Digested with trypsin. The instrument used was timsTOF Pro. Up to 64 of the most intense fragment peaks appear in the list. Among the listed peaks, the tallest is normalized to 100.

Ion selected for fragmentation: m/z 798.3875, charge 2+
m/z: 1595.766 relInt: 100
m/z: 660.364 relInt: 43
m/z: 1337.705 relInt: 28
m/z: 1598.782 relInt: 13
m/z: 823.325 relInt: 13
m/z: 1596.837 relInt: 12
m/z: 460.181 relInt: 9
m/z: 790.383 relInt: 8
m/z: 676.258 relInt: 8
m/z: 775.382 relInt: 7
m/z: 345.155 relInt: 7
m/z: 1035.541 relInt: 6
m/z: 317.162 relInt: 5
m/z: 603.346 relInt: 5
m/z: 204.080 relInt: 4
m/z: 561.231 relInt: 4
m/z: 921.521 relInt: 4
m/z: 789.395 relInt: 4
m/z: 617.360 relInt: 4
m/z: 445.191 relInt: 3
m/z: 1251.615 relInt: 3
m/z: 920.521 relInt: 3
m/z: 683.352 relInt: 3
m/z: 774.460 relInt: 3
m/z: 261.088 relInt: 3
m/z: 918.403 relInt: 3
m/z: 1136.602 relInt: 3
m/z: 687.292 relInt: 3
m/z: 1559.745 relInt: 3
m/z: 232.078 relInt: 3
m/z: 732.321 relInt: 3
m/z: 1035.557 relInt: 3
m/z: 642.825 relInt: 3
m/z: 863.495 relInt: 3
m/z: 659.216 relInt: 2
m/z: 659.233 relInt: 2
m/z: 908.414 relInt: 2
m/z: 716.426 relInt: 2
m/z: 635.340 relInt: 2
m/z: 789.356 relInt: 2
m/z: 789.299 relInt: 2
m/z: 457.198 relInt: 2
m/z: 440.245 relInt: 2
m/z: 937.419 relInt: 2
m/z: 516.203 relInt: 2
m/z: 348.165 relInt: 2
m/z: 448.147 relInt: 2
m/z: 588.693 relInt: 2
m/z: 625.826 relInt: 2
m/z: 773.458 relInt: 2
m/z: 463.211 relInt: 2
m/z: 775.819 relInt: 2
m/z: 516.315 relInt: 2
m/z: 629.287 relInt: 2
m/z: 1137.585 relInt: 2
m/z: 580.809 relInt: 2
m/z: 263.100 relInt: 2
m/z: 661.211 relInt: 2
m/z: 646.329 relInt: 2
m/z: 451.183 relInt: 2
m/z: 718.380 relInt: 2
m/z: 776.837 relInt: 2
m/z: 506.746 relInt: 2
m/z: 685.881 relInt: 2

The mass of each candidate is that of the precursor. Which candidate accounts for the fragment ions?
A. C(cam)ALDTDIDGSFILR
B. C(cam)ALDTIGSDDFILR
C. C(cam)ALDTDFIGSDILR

The answer is C, C(cam)ALDTDFIGSDILR.

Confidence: 99%
Annotation: 204.080 (a2), 232.078 (b2), 317.162 (a3), 345.155 (b3), 445.191 (LDTD internal), 460.181 (b4), 516.315 (y4), 561.231 (b5), 603.346 (y5), 660.364 (y6), 676.258 (b6), 718.380 (y13++), 773.458 (y7), 789.395 (p-H2O++), 823.325 (b7), 918.403 (b8-H2O), 920.521 (y8), 921.521 (y8 isotope), 1035.541 (y9), 1136.602 (y10), 1251.615 (y11), 1595.766 (p)